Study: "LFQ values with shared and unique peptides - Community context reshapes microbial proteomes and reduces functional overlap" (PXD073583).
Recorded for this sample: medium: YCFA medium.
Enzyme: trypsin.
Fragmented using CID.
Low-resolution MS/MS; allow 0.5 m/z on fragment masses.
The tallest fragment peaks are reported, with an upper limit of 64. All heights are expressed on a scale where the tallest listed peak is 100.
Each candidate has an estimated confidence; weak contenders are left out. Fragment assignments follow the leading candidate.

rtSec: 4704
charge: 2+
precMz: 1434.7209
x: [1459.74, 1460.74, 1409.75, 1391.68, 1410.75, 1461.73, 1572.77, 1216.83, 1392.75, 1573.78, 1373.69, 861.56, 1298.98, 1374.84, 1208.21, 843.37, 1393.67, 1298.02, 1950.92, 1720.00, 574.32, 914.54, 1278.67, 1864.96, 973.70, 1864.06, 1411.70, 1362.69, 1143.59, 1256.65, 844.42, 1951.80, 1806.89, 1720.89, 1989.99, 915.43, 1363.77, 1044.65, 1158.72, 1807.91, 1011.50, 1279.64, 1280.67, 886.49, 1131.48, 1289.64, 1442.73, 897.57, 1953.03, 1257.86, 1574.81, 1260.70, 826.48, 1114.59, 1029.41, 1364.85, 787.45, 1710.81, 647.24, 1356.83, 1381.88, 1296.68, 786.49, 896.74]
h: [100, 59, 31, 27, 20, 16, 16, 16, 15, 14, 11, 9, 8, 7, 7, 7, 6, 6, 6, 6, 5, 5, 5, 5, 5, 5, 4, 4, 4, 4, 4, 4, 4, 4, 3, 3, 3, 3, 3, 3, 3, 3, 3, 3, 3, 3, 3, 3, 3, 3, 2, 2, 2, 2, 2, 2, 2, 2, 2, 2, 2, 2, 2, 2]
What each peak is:
| m/z | ion |
|---|---|
| 574.32 | y6 |
| 786.49 | y8 |
| 914.54 | y9 |
| 1029.41 | y10 |
| 1158.72 | y11 |
| 1362.69 | y13 |
| 1459.74 | y14 |
| 1572.77 | y15 |
| 1720.00 | y16 |
| 1806.89 | y17 |
| 1864.06 | y18 |
| 1950.92 | y19 |
| 1216.83 | y24++ |
| 647.24 | b6 |
| 861.56 | b8 |
| 1296.68 | b13 |
| 1409.75 | b14 |
| 1710.81 | b17 |
| 897.57 | y9-NH3 |
| 1011.50 | y10-H2O |
| 1442.73 | y14-NH3 |
| 1989.99 | y20-H2O |
| 843.37 | b8-H2O |
| 1044.65 | b11-H2O |
| 1131.48 | b12-H2O |
| 1278.67 | b13-H2O |
| 1391.68 | b14-H2O |
| 844.42 | b8-H2O isotope |
| 915.43 | y9 isotope |
| 1279.64 | b13-H2O isotope |
| 1363.77 | y13 isotope |
| 1392.75 | b14-H2O isotope |
| 1410.75 | b14 isotope |
| 1460.74 | y14 isotope |
| 1573.78 | y15 isotope |
| 1720.89 | y16 isotope |
| 1807.91 | y17 isotope |
| 1864.96 | y18 isotope |
| 1951.80 | y19 isotope |
Interpretation: GTDYPLTIGSGSFIPGFEDQLVGAEIGK (prob. 99%)
Mass error: +1.5 ppm
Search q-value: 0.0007
Residues whose order the peaks leave open: G1-Y4, P5-L6, T7-I8, G16-F17, L21-V22, G23-K28